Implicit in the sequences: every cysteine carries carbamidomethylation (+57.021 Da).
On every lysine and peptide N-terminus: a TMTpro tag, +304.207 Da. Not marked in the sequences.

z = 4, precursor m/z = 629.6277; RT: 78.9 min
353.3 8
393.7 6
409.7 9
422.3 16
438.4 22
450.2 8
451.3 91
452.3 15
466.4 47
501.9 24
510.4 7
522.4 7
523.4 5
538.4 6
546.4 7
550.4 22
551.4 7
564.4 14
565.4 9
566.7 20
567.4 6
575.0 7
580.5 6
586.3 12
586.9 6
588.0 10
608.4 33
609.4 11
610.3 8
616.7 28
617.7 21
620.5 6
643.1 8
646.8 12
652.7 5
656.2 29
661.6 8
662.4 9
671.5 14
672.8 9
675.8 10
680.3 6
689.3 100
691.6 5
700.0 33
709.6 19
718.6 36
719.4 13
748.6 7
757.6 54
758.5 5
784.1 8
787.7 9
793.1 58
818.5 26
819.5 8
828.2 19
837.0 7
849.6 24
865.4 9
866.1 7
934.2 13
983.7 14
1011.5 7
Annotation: 451.3 y1, 550.4 y2, 422.3 y5(2+), 522.4 y7(2+), 643.1 y9(2+), 671.5 y10(2+), 700.0 y11(2+), 757.6 y12(2+), 793.1 y13(2+), 849.6 y14(2+), 608.4 b3, 818.5 b5, 588.0 b9(2+), 616.7 b10(2+), 787.7 b13(2+), 837.0 b14(2+), 934.2 b16(2+), 983.7 b17(2+), 662.4 y10-H2O(2+), 784.1 y13-H2O(2+), 828.2 b14-H2O(2+), 551.4 y2 iso1, 609.4 b3 iso1, 819.5 b5 iso1
First choice: FGVPIIADGGIQTVGHVVK
ID confidence: 0.99
Molecular formula: C104[13C]14H193N25[15N]4O30
Calculated monoisotopic mass: 2514.4819 Da
Error: -0.1 ppm
Explained intensity: 48%
Backbone bonds with an ion: 13 of 18
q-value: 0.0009
Protein: Inosine-5'-monophosphate dehydrogenase 1 (IMPDH1, P20839)
Organism: Homo sapiens
Precursor neutral mass: 2514.482 Da

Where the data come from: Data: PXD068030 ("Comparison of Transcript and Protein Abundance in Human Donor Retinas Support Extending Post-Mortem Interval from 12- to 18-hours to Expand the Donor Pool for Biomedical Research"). Taxonomy: Homo sapiens. Sample conditions: material: retina (macular punch inferior to fovea); mixed in multiplex: post-mortem interval 12 h and 18 h, 7 donors; fraction: high pH fraction 33% acetonitrile. Digestion was done with trypsin. The instrument in this experiment was Orbitrap Eclipse; ions were fragmented by CID. Fragments were measured at unit resolution, so match them within 0.5 m/z.